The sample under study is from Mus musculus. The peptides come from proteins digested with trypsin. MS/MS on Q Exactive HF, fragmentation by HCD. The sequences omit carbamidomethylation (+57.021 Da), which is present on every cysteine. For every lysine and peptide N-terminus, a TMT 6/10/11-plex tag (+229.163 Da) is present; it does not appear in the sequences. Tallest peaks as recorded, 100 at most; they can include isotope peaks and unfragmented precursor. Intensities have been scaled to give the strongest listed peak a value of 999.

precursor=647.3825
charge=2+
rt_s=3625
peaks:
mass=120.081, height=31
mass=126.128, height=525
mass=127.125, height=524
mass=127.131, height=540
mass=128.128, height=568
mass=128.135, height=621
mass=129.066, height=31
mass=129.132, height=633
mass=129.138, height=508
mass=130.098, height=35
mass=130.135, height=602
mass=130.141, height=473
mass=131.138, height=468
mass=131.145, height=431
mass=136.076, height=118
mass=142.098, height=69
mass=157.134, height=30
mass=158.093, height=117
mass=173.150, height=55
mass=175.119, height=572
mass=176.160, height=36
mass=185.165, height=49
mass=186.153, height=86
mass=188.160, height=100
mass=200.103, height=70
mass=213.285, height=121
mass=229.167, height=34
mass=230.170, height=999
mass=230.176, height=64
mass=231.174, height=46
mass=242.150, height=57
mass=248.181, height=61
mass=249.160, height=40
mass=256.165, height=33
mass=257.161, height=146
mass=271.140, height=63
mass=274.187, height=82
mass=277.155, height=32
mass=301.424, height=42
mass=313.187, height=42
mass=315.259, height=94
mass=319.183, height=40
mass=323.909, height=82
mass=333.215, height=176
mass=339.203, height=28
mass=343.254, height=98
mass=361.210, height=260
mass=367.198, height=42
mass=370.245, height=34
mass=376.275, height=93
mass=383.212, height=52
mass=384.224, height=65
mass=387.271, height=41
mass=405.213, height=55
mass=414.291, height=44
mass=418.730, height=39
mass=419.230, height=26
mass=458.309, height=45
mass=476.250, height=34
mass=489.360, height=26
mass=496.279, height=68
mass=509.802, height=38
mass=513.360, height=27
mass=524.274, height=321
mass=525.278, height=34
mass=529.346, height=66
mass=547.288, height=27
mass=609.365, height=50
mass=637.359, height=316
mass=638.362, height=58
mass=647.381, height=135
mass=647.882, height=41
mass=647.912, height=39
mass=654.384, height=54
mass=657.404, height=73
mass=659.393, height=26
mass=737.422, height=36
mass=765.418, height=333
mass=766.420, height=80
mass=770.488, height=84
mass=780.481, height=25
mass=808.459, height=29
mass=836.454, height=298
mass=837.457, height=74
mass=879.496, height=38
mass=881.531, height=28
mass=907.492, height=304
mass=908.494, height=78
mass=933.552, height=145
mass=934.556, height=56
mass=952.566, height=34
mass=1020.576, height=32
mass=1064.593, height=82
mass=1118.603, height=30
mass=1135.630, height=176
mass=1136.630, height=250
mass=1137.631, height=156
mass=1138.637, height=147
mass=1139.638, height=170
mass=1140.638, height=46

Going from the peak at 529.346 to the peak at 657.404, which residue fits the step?
Measured gap 128.058 versus residue mass 128.059: a match to glutamine (Q).

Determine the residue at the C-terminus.
That is arginine (R).

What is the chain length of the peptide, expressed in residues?
Residue count: 9.

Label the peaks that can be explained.
175.12 [y1]; 274.19 [y2]; 387.27 [y3]; 458.31 [y4]; 529.35 [y5]; 657.40 [y6]; 770.49 [y7]; 933.55 [y8]; 361.21 [b1]; 524.27 [b2]; 637.36 [b3]; 765.42 [b4]; 836.45 [b5]; 907.49 [b6]; 1020.58 [b7]; 158.09 [y1-NH3]; 257.16 [y2-NH3]; 370.25 [y3-NH3]; 333.22 [a1]; 496.28 [a2]; 609.37 [a3]; 737.42 [a4]; 808.46 [a5]; 879.50 [a6]; 647.38 [prec++]; 200.10 [internal QA]; 242.15 [internal LQ]; 249.16 [internal YL-CO]; 256.17 [internal AAI]; 271.14 [internal QAA]; 277.16 [internal YL]; 313.19 [internal LQA]; 384.22 [internal LQAA]; 405.21 [internal YLQ]; 476.25 [internal YLQA]; 136.08 [Imm-Y]; 230.17 [tag ion]; 126.13 [reporter]; 127.13 [reporter]; 127.13 [reporter]; 128.13 [reporter]; 128.14 [reporter]; 129.13 [reporter]; 129.14 [reporter]; 130.14 [reporter]; 130.14 [reporter]; 131.14 [reporter]; 131.15 [reporter]; 231.17 [tag ion isotope]; 525.28 [b2 isotope]; 638.36 [b3 isotope]; 647.88 [prec++ isotope]; 766.42 [b4 isotope]; 837.46 [b5 isotope]; 908.49 [b6 isotope]; 934.56 [y8 isotope]

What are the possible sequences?
1) MYLQAAIVR, 0.99
Likely interfering peptide: IATGSFLK/2 at m/z 647.91, with 376.28 [y1]; 414.29 [b2]; 489.36 [y2]; 659.39 [b5]; 780.48 [y5]; 881.53 [y6]; 952.57 [y7]